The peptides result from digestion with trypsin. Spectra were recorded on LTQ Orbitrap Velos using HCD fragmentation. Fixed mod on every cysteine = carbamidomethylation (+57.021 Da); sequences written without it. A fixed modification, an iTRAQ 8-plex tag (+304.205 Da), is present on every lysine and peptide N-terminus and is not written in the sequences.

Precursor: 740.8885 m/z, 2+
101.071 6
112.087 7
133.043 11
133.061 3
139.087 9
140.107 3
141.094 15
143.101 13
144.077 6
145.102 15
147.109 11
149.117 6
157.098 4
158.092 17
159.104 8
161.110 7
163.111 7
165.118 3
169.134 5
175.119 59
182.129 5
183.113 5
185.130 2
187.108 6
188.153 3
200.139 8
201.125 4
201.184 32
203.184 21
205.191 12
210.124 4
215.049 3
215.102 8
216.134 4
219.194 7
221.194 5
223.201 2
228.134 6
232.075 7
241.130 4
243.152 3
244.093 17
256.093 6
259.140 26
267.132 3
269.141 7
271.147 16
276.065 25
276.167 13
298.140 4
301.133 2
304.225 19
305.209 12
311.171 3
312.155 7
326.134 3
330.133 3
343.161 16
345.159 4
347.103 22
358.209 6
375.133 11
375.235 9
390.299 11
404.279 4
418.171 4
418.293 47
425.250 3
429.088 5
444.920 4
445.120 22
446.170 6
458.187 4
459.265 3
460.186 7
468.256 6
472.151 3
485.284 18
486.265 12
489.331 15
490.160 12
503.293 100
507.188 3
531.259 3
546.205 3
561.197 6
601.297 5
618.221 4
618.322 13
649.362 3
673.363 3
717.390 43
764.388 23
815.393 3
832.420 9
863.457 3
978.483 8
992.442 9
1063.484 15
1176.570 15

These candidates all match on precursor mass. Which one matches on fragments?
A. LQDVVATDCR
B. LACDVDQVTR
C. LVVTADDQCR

Which one? B, LACDVDQVTR. b and y ions matched to peaks: 3 for A, 15 for B and 3 for C.

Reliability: very high
Ions assigned: y1+ = 175.119, y2+ = 276.167, y3+ = 375.235, y4+ = 503.293, y5+ = 618.322, y6+ = 717.390, y7+ = 832.420, y8+ = 992.442, y9+ = 1063.484, b1+ = 418.293, b2+ = 489.331, b3+ = 649.362, b4+ = 764.388, b5+ = 863.457, b6+ = 978.483, y1-NH3+ = 158.092, y2-NH3+ = 259.140, y3-NH3+ = 358.209, y4-H2O+ = 485.284, y4-NH3+ = 486.265, y5-NH3+ = 601.297, y7-NH3+ = 815.393, a1+ = 390.299, internal-VT-H2O = 183.113, internal-DV-CO = 187.108, internal-QV-CO = 200.139, internal-VT = 201.125, internal-DV = 215.102, internal-QV = 228.134, internal-AC = 232.075, internal-DQ = 244.093, internal-CD = 276.065, internal-DVD = 330.133, internal-VDQ = 343.161, internal-ACD = 347.103, internal-CDV = 375.133, internal-ACDV = 446.170, internal-DVDQ = 458.187, internal-CDVD = 490.160, imm(Q) = 101.071, imm(R-NH3) = 112.087, imm(C(cam)) = 133.043, tag ion = 305.209